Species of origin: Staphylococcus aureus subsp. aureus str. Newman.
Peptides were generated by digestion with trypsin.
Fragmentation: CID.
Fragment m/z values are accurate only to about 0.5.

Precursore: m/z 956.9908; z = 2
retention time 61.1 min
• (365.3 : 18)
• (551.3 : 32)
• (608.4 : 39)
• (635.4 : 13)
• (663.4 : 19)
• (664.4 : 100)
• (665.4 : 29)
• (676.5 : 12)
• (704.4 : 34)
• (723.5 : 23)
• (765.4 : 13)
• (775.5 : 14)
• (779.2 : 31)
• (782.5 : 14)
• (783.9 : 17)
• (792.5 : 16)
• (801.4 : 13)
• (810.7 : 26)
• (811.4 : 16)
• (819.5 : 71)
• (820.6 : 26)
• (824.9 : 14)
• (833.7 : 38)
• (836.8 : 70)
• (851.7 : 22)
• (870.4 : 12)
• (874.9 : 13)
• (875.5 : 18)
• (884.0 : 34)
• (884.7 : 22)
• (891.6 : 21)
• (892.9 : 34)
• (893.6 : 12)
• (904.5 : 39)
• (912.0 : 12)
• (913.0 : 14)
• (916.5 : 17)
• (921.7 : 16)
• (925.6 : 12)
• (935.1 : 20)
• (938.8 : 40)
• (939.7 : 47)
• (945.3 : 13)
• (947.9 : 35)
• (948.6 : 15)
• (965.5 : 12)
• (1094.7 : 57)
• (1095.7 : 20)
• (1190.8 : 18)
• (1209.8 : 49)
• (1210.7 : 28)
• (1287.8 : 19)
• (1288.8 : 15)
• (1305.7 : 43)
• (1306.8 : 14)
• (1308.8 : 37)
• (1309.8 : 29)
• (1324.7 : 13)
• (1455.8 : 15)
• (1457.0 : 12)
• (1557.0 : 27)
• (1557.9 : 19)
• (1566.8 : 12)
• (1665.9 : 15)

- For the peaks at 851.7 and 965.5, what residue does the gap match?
  That is a gap of 113.8, so it matches asparagine (N) (residue mass 114.0).

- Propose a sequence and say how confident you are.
  KIDTFVDENKDFNVTK (0.99)

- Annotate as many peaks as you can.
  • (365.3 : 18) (unassigned)
• (551.3 : 32) (unassigned)
• (608.4 : 39) (y5)
• (635.4 : 13) (unassigned)
• (663.4 : 19) (unassigned)
• (664.4 : 100) (unassigned)
• (665.4 : 29) (unassigned)
• (676.5 : 12) (a6)
• (704.4 : 34) (b6)
• (723.5 : 23) (y6)
• (765.4 : 13) (unassigned)
• (775.5 : 14) (unassigned)
• (779.2 : 31) (y13++)
• (782.5 : 14) (unassigned)
• (783.9 : 17) (unassigned)
• (792.5 : 16) (unassigned)
• (801.4 : 13) (b7-H2O)
• (810.7 : 26) (unassigned)
• (811.4 : 16) (unassigned)
• (819.5 : 71) (b7)
• (820.6 : 26) (b7 iso1)
• (824.9 : 14) (unassigned)
• (833.7 : 38) (b14++)
• (836.8 : 70) (y14++)
• (851.7 : 22) (y7)
• (870.4 : 12) (unassigned)
• (874.9 : 13) (unassigned)
• (875.5 : 18) (unassigned)
• (884.0 : 34) (b15++ or y15-H2O++)
• (884.7 : 22) (unassigned)
• (891.6 : 21) (unassigned)
• (892.9 : 34) (y15++)
• (893.6 : 12) (unassigned)
• (904.5 : 39) (unassigned)
• (912.0 : 12) (unassigned)
• (913.0 : 14) (unassigned)
• (916.5 : 17) (unassigned)
• (921.7 : 16) (unassigned)
• (925.6 : 12) (unassigned)
• (935.1 : 20) (unassigned)
• (938.8 : 40) (unassigned)
• (939.7 : 47) (unassigned)
• (945.3 : 13) (unassigned)
• (947.9 : 35) (precursor-H2O++)
• (948.6 : 15) (unassigned)
• (965.5 : 12) (y8)
• (1094.7 : 57) (y9)
• (1095.7 : 20) (y9 iso1)
• (1190.8 : 18) (b10)
• (1209.8 : 49) (y10)
• (1210.7 : 28) (y10 iso1)
• (1287.8 : 19) (b11-H2O)
• (1288.8 : 15) (b11-H2O iso1)
• (1305.7 : 43) (b11)
• (1306.8 : 14) (b11 iso1)
• (1308.8 : 37) (y11)
• (1309.8 : 29) (y11 iso1)
• (1324.7 : 13) (unassigned)
• (1455.8 : 15) (y12)
• (1457.0 : 12) (y12 iso1)
• (1557.0 : 27) (y13)
• (1557.9 : 19) (y13 iso1)
• (1566.8 : 12) (b13)
• (1665.9 : 15) (b14)